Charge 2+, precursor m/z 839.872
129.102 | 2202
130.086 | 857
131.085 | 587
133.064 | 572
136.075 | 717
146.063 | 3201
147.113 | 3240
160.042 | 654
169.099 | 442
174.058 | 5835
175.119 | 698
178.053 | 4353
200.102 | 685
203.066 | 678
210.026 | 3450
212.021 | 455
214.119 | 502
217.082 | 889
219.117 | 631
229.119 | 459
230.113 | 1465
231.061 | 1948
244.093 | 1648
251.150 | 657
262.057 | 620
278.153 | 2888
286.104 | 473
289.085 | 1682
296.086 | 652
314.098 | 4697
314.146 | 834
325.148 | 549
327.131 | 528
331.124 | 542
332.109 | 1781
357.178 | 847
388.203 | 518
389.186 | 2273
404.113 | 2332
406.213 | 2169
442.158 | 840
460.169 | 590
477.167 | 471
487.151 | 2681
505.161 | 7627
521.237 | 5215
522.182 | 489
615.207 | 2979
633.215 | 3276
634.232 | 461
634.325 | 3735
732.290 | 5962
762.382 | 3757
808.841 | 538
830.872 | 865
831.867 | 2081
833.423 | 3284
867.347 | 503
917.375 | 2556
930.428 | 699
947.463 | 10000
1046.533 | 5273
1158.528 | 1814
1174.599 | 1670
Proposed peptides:
#1 (+42.01)-MDDTQVNAQLDQMK | very high, 99%
Mods: acetylation on the N-terminus
Formula: C67H111N19O27S2
Protein match: V-type proton ATPase subunit E (vatE, O00780)
Residues: 1-14
Protein's organism: Dictyostelium discoideum
Residues whose order the peaks leave open: none
Assigned peaks: y1-H2O (129.102); y1-NH3 (130.086); a1 (146.063); y1 (147.113); b1 (174.058); int AQ (200.102); int DD-CO (203.066); int VN (214.119); int DT (217.082); int LD (229.119); int TQ (230.113); int DD (231.061); int DQ (244.093); y2 (278.153); b2 (289.085); int DDT-H2O (314.098); int NAQ (314.146); int DDT (332.109); int QLD (357.178); y3-H2O (388.203); y3-NH3 (389.186); b3 (404.113); y3 (406.213); int DDTQ (460.169); a4 (477.167); b4-H2O (487.151); b4 (505.161); y4 (521.237); b5-H2O (615.207); b5 (633.215); y5 (634.325); b6 (732.290); y6 (762.382); precursor-H2O^2 (830.872); y7 (833.423); b8 (917.375); y8-NH3 (930.428); y8 (947.463); y9 (1046.533); y10 (1174.599)

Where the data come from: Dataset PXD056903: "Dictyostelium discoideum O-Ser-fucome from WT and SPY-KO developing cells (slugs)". Species of origin: Dictyostelium discoideum. The sample: strain: AX3; genotype: wild type; treatment: immunoprecipitation with anti-O-Ser-fucose antibody; extract: anti-FOS immunoprecipitate. The protease used was trypsin. MS/MS on Q Exactive Plus, fragmentation by HCD.